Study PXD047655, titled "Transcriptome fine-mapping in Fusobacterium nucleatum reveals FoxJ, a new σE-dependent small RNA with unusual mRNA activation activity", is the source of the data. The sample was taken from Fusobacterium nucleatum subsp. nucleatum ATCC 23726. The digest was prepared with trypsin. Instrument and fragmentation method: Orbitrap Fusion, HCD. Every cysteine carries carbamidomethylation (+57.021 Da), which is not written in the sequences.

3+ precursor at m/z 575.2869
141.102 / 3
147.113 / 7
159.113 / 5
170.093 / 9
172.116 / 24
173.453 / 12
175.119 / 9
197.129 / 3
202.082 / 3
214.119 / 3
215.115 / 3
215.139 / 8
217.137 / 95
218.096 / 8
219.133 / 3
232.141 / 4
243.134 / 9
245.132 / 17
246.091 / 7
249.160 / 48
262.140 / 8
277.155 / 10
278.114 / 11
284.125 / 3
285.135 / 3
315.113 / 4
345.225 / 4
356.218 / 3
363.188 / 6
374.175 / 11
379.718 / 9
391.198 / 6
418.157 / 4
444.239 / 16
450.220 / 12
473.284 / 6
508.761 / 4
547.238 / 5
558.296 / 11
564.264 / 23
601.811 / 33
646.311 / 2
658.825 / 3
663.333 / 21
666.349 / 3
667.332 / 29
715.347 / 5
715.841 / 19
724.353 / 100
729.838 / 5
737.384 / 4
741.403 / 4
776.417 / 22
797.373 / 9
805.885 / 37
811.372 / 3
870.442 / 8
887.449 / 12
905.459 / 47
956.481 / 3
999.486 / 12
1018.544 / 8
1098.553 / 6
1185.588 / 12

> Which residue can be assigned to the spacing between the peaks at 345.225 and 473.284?
The two peaks differ by 128.059; this matches glutamine (Q), residue mass 128.059.

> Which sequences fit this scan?
LYNMSVEEREQLGR
Estimated probability: 99%
Not ruled out: none close

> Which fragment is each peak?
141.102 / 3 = ?
147.113 / 7 = ?
159.113 / 5 = ?
170.093 / 9 = ?
172.116 / 24 = ?
173.453 / 12 = ?
175.119 / 9 = y1
197.129 / 3 = ?
202.082 / 3 = ?
214.119 / 3 = ?
215.115 / 3 = y2-NH3
215.139 / 8 = ?
217.137 / 95 = ?
218.096 / 8 = internal-NM-CO
219.133 / 3 = ?
232.141 / 4 = y2
243.134 / 9 = ?
245.132 / 17 = ?
246.091 / 7 = internal-NM
249.160 / 48 = a2
262.140 / 8 = ?
277.155 / 10 = b2
278.114 / 11 = internal-YN
284.125 / 3 = ?
285.135 / 3 = ?
315.113 / 4 = ?
345.225 / 4 = y3
356.218 / 3 = ?
363.188 / 6 = ?
374.175 / 11 = b3-NH3
379.718 / 9 = y6²⁺
391.198 / 6 = b3
418.157 / 4 = ?
444.239 / 16 = y7²⁺
450.220 / 12 = ?
473.284 / 6 = y4
508.761 / 4 = y8²⁺
547.238 / 5 = ?
558.296 / 11 = y9²⁺
564.264 / 23 = ?
601.811 / 33 = y10²⁺
646.311 / 2 = ?
658.825 / 3 = y11-NH3²⁺
663.333 / 21 = ?
666.349 / 3 = ?
667.332 / 29 = y11²⁺
715.347 / 5 = y12-H2O²⁺
715.841 / 19 = y12-NH3²⁺
724.353 / 100 = y12²⁺
729.838 / 5 = ?
737.384 / 4 = ?
741.403 / 4 = y6-NH3
776.417 / 22 = ?
797.373 / 9 = y13-NH3²⁺
805.885 / 37 = y13²⁺
811.372 / 3 = ?
870.442 / 8 = y7-NH3
887.449 / 12 = ?
905.459 / 47 = ?
956.481 / 3 = ?
999.486 / 12 = y8-NH3
1018.544 / 8 = ?
1098.553 / 6 = y9-NH3
1185.588 / 12 = y10-NH3

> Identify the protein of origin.
Glycosyltransferase, group 1 family protein (HMPREF0397_1952, D5RFG7), residues 361 to 374.

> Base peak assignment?
Ion y12²⁺ is the peak at m/z 724.353: the last 12 residues (NMSVEEREQLGR), charge 2+.